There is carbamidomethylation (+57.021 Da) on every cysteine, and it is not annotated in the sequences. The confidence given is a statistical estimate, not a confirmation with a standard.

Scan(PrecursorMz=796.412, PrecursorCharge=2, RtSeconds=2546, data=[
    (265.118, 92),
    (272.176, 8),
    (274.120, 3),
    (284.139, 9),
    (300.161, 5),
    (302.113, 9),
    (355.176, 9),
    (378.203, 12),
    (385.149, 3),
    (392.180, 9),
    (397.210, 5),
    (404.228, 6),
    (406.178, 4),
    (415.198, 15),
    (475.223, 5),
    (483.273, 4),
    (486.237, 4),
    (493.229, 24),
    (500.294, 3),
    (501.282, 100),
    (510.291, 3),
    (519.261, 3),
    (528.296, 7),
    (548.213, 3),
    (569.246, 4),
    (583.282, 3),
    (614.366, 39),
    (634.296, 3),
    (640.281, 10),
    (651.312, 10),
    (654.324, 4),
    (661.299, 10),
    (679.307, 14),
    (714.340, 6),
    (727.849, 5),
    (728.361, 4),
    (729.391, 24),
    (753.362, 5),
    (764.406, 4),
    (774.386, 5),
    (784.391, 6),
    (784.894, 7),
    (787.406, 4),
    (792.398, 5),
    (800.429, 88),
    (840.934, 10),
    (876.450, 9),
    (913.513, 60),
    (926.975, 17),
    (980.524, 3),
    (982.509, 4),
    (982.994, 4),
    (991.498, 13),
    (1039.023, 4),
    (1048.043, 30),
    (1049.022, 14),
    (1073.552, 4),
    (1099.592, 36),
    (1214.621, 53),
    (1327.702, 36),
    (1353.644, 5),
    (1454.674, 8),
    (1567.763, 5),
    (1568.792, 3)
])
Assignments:
404.23,y3 +WAK
501.28,y4 +P
614.37,y5 +L
729.39,y6 +D
800.43,y7 +A
913.51,y8 +I
1099.59,y9 +W
1214.62,y10 +D
1327.70,y11 +L
265.12,b2 +TY
378.20,b3 +L
493.23,b4 +D
679.31,b5 +W
792.40,b6 +I
483.27,y4-H2O
475.22,b4-H2O
661.30,b5-H2O
774.39,b6-H2O
651.31,a5
787.41,parent-H2O++
274.12,int. DW-CO
284.14,int. PW
302.11,int. DW
355.18,int. PWA
392.18,int. YLD
397.21,int. ADLP
415.20,int. LDW
486.24,int. DWIA
Best hit: TYLDWIADLPWAK
Est. probability: 99%
Next best: none found
Calculated monoisotopic mass: 1590.8082 Da | Bond coverage: 9 of 12

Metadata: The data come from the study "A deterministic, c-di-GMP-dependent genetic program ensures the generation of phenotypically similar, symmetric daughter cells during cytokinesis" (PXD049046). The sample comes from Myxococcus xanthus. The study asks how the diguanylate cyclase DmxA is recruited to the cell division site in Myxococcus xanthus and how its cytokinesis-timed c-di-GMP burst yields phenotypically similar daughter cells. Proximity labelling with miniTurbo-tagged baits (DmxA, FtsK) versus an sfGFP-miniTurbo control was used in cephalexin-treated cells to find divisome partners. Digested with trypsin. Instrument = Orbitrap Exploris 480; fragmentation = HCD.